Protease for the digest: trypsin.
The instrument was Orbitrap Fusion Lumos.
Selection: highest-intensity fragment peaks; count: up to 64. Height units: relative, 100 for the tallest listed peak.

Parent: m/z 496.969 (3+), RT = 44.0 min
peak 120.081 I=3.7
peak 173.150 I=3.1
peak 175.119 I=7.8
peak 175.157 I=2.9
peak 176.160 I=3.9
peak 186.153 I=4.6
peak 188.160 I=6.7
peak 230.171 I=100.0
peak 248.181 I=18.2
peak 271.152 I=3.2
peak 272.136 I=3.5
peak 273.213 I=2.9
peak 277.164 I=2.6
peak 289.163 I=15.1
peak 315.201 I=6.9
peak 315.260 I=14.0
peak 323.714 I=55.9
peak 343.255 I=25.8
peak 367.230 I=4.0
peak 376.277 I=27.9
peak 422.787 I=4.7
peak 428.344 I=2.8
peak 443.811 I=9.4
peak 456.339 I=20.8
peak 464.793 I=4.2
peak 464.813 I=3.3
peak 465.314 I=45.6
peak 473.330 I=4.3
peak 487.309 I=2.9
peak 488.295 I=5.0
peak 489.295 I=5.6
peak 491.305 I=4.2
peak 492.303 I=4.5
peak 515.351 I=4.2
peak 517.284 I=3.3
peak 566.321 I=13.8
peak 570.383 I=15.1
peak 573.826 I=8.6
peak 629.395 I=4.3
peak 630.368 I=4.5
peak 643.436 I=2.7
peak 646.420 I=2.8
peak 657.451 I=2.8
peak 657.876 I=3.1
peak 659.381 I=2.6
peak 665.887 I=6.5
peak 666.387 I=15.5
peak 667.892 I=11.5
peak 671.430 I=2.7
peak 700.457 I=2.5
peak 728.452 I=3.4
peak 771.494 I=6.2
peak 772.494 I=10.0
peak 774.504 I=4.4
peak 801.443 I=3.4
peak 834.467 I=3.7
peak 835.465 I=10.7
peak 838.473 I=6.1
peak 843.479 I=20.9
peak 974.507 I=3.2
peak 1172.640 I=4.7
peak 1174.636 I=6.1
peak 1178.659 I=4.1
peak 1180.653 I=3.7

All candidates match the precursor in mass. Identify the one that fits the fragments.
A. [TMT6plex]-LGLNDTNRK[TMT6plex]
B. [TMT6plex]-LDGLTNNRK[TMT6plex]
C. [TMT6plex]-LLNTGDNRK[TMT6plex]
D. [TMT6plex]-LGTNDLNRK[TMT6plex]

C, i.e. [TMT6plex]-LLNTGDNRK[TMT6plex].

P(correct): 0.99
Fragment ions:
230.17 → whole tag
315.20 → y3-NH3(2+)
315.26 → a1
323.71 → y3(2+)
343.26 → b1
376.28 → y1
428.34 → a2
456.34 → b2
515.35 → y2-NH3
517.28 → y7(2+)
570.38 → b3
573.83 → y8(2+)
629.40 → y3-NH3
643.44 → a4
646.42 → y3
671.43 → b4
700.46 → a5
728.45 → b5
801.44 → y5-NH3
843.48 → b6